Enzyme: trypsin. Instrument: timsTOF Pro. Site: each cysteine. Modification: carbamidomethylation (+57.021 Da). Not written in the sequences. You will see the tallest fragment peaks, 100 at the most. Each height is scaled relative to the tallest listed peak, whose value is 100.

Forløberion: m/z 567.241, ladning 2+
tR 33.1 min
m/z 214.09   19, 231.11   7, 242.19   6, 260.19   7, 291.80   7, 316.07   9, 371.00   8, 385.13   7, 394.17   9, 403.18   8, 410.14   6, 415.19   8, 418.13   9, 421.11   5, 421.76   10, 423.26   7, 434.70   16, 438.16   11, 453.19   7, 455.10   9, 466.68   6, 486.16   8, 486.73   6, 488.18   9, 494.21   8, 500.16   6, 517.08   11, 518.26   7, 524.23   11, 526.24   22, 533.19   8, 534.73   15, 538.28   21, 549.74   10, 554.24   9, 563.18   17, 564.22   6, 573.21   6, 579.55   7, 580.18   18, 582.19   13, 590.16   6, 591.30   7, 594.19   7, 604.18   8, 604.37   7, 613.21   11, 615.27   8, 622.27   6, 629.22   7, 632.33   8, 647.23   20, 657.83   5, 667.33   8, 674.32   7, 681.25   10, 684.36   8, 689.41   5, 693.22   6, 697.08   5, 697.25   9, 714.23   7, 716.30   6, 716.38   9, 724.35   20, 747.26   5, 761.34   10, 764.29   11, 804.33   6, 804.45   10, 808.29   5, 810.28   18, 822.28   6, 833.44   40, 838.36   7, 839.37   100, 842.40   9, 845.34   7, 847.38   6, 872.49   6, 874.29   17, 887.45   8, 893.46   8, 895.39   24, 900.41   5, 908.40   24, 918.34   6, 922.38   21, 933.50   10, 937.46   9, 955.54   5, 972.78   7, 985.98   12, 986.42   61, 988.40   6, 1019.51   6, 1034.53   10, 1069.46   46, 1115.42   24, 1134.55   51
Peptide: FM[Oxidation]DGEDYIK
Chance of being right: 0.99
Competing matches: none found
Molecular formula: C50H72N10O18S
Theoretical neutral mass: 1132.4747 Da
Explained intensity: 23%
Cleavages seen: 7 of 8
Residues whose order the peaks leave open: I8-K9
Identified fragments: 242.19 is y2-H2O+, 260.19 is y2+, 410.14 is b3+, 423.26 is y3+, 538.28 is y4+, 647.23 is b6-CH4SO+, 667.33 is y5+, 693.22 is b6-H2O+, 724.35 is y6+, 839.37 is y7+, 874.29 is b7+, 986.42 is y8+